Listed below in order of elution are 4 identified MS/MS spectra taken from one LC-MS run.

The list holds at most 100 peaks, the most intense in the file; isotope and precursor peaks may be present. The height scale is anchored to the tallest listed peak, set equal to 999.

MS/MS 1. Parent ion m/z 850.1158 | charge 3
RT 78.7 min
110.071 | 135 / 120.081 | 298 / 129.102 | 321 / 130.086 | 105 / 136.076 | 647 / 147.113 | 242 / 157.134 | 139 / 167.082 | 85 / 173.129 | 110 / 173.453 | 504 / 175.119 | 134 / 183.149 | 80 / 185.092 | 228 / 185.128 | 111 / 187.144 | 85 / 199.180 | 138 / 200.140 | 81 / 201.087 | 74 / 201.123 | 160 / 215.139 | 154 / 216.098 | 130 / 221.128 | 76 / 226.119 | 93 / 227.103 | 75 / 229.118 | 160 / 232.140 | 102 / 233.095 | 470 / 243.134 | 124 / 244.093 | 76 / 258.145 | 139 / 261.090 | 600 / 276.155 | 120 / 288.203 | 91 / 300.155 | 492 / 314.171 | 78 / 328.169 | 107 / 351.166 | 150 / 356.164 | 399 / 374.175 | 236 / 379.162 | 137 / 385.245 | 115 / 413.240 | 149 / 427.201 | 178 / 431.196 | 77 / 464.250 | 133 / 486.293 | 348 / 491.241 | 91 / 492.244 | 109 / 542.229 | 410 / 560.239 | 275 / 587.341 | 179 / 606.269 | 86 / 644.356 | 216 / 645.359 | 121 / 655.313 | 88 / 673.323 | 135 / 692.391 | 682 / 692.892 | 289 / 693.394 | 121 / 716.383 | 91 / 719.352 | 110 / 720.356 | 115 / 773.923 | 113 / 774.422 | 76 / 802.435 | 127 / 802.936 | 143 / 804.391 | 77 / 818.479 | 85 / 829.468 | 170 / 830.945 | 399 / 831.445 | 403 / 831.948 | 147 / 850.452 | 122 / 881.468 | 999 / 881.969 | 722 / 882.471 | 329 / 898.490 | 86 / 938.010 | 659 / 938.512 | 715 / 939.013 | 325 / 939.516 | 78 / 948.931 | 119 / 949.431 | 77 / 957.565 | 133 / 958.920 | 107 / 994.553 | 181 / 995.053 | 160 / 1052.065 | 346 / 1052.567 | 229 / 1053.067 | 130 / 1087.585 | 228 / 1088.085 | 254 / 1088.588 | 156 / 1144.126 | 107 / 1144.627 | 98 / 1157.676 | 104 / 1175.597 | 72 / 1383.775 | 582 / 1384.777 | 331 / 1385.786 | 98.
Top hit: EMLADIITGGYPESLKLETPLEK at M+1, firm
Labelled peaks: 147.113 is y1 +K; 276.155 is y2 +E; 486.293 is y4 +PL; 587.341 is y5 +T; 716.383 is y6 +E; 829.468 is y7 +L; 957.565 is y8 +K; 1157.676 is y10 +SL; 1383.775 is y12 +PE; 692.391 is y12^2+; 773.923 is y13^2+ +Y; 802.435 is y14^2+ +G; 830.945 is y15^2+ +G; 881.468 is y16^2+ +T; 938.010 is y17^2+ +I; 994.553 is y18^2+ +I; 1052.065 is y19^2+ +D; 1087.585 is y20^2+ +A; 1144.126 is y21^2+ +L; 261.090 is b2 +EM; 374.175 is b3 +L; 560.239 is b5 +AD; 673.323 is b6 +I; 129.102 is y1-18; 130.086 is y1-17; 258.145 is y2-18; 356.164 is b3-18; 427.201 is b4-18; 542.229 is b5-18; 655.313 is b6-18; 233.095 is a2; 157.134 is int LA-28; 173.129 is int SL-28; 185.128 is int LA; 187.144 is int IT-28; 201.123 is int SL; 215.139 is int IT; 216.098 is int TGG; 227.103 is int PE; 229.118 is int DI; 243.134 is int LE; 300.155 is int LAD; 379.162 is int TGGY; 385.245 is int IITG; 413.240 is int LADI; 431.196 is int MLAD; 136.076 is immonium Y; 692.892 is y12^2+ iso1; 693.394 is y12^2+ iso2; 774.422 is y13^2+ iso1; 802.936 is y14^2+ iso1; 831.445 is y15^2+ iso1; 831.948 is y15^2+ iso2; 881.969 is y16^2+ iso1; 882.471 is y16^2+ iso2; 938.512 is y17^2+ iso1; 939.013 is y17^2+ iso2; 939.516 is y17^2+ iso3; 995.053 is y18^2+ iso1; 1052.567 is y19^2+ iso1; 1053.067 is y19^2+ iso2; 1088.085 is y20^2+ iso1; 1088.588 is y20^2+ iso2; 1144.627 is y21^2+ iso1; 1384.777 is y12 iso1; 1385.786 is y12 iso2

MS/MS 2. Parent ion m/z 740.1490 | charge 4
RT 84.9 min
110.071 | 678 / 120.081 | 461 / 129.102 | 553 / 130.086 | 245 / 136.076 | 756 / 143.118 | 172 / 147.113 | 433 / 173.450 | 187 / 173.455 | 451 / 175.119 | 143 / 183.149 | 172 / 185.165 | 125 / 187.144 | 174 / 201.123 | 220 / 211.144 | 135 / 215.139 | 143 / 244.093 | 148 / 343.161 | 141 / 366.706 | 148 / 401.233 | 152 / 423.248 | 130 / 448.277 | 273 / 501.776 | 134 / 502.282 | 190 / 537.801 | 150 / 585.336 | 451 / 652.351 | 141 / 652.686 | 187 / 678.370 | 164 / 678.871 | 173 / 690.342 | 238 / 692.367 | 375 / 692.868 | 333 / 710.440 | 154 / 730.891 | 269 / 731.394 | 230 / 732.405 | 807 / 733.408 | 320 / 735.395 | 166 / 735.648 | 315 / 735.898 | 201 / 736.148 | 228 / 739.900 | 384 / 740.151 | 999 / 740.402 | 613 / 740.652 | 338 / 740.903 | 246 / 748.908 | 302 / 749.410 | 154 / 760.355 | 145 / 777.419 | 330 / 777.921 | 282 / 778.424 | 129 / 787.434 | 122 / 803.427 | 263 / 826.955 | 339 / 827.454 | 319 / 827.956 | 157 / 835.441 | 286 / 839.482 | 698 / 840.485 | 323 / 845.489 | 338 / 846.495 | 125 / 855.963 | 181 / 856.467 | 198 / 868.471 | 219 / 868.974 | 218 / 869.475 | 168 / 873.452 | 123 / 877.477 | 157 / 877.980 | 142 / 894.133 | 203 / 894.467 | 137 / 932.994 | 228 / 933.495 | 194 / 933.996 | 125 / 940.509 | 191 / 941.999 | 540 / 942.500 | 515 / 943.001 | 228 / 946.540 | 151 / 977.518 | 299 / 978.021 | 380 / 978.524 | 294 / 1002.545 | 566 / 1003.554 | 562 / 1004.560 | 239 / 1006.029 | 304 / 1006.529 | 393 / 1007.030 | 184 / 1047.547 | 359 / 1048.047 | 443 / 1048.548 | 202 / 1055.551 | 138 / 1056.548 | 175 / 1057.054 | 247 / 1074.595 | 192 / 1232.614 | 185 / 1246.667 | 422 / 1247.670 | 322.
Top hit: MLRPLVEYPFHLGVTEAGTLFHSTIK at M+1, firm
Labelled peaks: 147.113 is y1 +K; 448.277 is y4 +STI; 585.336 is y5 +H; 732.405 is y6 +F; 366.706 is y6^2+; 845.489 is y7 +L; 423.248 is y7^2+; 946.540 is y8 +T; 502.282 is y9^2+ +G; 1074.595 is y10 +A; 537.801 is y10^2+; 730.891 is y14^2+; 787.434 is y15^2+ +L; 855.963 is y16^2+ +H; 652.351 is y18^3+ +PF; 678.871 is y24^4+; 401.233 is b3 +MLR; 201.123 is b3^2+; 710.440 is b6 +PLV; 839.482 is b7 +E; 1002.545 is b8 +Y; 501.776 is b8^2+; 1246.667 is b10 +PF; 692.367 is b11^2+ +H; 748.908 is b12^2+ +L; 777.419 is b13^2+ +G; 826.955 is b14^2+ +V; 877.477 is b15^2+ +T; 941.999 is b16^2+ +E; 977.518 is b17^2+ +A; 1006.029 is b18^2+ +G; 1056.548 is b19^2+ +T; 129.102 is y1-18; 130.086 is y1-17; 868.471 is b15-18^2+; 932.994 is b16-18^2+; 1047.547 is b19-18^2+; 735.395 is p-18^4+; 735.648 is p-17^4+; 739.900 is p^4+; 183.149 is int PL-28; 187.144 is int TL-28; 211.144 is int PL; 215.139 is int TL; 110.071 is immonium H; 120.081 is immonium F; 136.076 is immonium Y; 652.686 is y18^3+ iso1; 692.868 is b11^2+ iso1; 731.394 is y14^2+ iso1; 733.408 is y6 iso1; 735.898 is p-17^4+ iso1; 736.148 is p-17^4+ iso2; 740.151 is p^4+ iso1; 740.402 is p^4+ iso2; 740.652 is p^4+ iso3; 749.410 is b12^2+ iso1; 777.921 is b13^2+ iso1; 778.424 is b13^2+ iso2; 827.454 is b14^2+ iso1; 827.956 is b14^2+ iso2; 840.485 is b7 iso1; 846.495 is y7 iso1; 856.467 is y16^2+ iso1; 868.974 is b15-18^2+ iso1; 869.475 is b15-18^2+ iso2; 877.980 is b15^2+ iso1; 933.495 is b16-18^2+ iso1; 933.996 is b16-18^2+ iso2; 942.500 is b16^2+ iso1; 943.001 is b16^2+ iso2; 978.021 is b17^2+ iso1; 978.524 is b17^2+ iso2; 1003.554 is b8 iso1; 1004.560 is b8 iso2; 1006.529 is b18^2+ iso1; 1007.030 is b18^2+ iso2; 1048.047 is b19-18^2+ iso1; 1048.548 is b19-18^2+ iso2; 1057.054 is b19^2+ iso1; 1247.670 is b10 iso1

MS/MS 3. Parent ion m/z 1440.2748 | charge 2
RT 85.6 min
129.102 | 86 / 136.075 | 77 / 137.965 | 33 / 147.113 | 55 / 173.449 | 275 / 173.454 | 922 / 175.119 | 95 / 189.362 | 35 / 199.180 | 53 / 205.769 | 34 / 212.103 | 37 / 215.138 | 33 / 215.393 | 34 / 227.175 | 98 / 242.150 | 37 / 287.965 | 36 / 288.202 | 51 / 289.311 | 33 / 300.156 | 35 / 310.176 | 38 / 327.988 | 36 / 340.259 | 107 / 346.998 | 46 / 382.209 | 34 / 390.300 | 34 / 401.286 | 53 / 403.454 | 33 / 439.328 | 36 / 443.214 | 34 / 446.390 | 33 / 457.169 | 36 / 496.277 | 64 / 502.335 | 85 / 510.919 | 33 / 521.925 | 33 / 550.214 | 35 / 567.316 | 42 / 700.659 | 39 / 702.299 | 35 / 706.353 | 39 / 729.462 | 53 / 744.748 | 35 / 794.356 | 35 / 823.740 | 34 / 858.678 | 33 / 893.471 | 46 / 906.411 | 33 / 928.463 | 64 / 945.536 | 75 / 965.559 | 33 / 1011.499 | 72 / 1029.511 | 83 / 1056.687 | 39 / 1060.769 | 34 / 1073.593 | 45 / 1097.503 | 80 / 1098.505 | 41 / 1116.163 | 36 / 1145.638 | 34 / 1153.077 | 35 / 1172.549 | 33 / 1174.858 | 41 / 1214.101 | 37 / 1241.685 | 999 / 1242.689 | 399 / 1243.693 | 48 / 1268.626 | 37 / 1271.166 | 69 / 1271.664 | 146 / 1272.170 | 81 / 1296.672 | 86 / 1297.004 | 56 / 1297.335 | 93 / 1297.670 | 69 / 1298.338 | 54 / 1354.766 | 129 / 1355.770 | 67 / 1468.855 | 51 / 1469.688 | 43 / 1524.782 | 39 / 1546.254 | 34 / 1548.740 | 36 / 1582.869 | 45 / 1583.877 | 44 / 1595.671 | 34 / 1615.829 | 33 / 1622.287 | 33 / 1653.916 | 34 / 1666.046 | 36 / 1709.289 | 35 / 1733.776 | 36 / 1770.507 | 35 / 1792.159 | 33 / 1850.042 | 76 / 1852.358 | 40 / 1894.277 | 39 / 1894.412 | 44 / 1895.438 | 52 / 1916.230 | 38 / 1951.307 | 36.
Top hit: LIIVDDGSDTPVADIIPAQSENLTILR at M+1, firm
Labelled peaks: 175.119 is y1 +R; 288.202 is y2 +L; 401.286 is y3 +I; 502.335 is y4 +T; 729.462 is y6 +NL; 945.536 is y8 +SE; 1073.593 is y9 +Q; 1241.685 is y11 +PA; 1354.766 is y12 +I; 1582.869 is y14 +DI; 1653.916 is y15 +A; 1850.042 is y17 +PV; 227.175 is b2 +LI; 340.259 is b3 +I; 439.328 is b4 +V; 928.463 is b9; 1029.511 is b10 +T; 1296.672 is b13 +PVA; 1524.782 is b15 +DI; 1011.499 is b10-18; 199.180 is a2; 300.156 is int ADI; 443.214 is int IVDD; 496.277 is int PVADI; 1242.689 is y11 iso1; 1243.693 is y11 iso2; 1297.670 is b13 iso1; 1355.770 is y12 iso1; 1583.877 is y14 iso1

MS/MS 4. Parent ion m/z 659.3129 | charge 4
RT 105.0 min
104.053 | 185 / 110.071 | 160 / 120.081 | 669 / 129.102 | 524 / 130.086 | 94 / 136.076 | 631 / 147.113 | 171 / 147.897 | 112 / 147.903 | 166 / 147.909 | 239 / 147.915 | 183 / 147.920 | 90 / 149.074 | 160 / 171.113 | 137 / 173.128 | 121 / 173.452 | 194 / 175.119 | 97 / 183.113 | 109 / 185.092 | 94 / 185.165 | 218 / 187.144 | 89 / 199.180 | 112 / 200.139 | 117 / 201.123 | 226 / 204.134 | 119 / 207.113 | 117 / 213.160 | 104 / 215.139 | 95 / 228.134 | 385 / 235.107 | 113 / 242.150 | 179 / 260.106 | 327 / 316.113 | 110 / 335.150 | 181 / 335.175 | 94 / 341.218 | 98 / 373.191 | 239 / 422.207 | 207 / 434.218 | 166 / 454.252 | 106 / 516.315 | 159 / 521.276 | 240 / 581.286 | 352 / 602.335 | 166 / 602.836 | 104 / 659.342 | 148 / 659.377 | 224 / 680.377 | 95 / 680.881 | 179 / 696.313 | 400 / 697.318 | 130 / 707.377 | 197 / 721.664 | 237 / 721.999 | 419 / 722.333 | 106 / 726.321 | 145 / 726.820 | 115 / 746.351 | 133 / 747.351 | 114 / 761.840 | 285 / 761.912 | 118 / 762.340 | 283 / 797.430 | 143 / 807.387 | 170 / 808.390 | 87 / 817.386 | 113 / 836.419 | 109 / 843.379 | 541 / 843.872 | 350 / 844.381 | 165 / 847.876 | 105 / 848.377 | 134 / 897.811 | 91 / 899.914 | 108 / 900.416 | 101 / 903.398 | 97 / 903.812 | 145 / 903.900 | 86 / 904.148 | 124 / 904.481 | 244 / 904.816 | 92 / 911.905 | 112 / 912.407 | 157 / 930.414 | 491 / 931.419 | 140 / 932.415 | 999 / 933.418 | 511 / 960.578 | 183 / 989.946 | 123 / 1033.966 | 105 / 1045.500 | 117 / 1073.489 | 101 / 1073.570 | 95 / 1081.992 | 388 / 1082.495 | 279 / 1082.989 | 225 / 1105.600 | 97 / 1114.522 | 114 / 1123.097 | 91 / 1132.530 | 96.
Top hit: MQLVPSGVQNVMEAYLESVVSMGK and a calcium ion in place of two protons (+37.947 Da), position not fixed by the fragments, good
Labelled peaks: 147.113 is y1 +K; 204.134 is y2 +G; 335.175 is y3 +M; 422.207 is y4 +S; 521.276 is y5 +V; 707.377 is y7 +SV; 836.419 is y8 +E; 847.876 is y15^2+; 911.905 is y16^2+ +Q; 989.946 is y18^2+ +GV; 1081.992 is y20^2+ +PS; 260.106 is b2 +MQ; 373.191 is b3 +L; 129.102 is y1-18; 130.086 is y1-17; 602.335 is y6-18; 903.398 is y16-17^2+; 454.252 is b4-18; 341.218 is int QLV; 104.053 is immonium M; 136.076 is immonium Y; 848.377 is y15^2+ iso1; 903.900 is y16-17^2+ iso1; 912.407 is y16^2+ iso1; 1082.495 is y20^2+ iso1; 1082.989 is y20^2+ iso2

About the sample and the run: Species listed for the study: Sulfurospirillum multivorans and Sulfurospirillum cavolei NBRC 109482. Proteomics of Sulfurospirillum multivorans and Sulfurospirillum cavolei to study fermentative hydrogen production. Cells were grown on pyruvate alone (fermentation) or pyruvate with fumarate as electron acceptor (respiration), and their proteomes were compared to identify the hydrogenase and enzymes involved in fermentation. Recorded for this sample: material: cells; extract: crude extract, short SDS gel cleanup. Digested with trypsin. Recorded with HCD fragmentation (instrument: Orbitrap Fusion).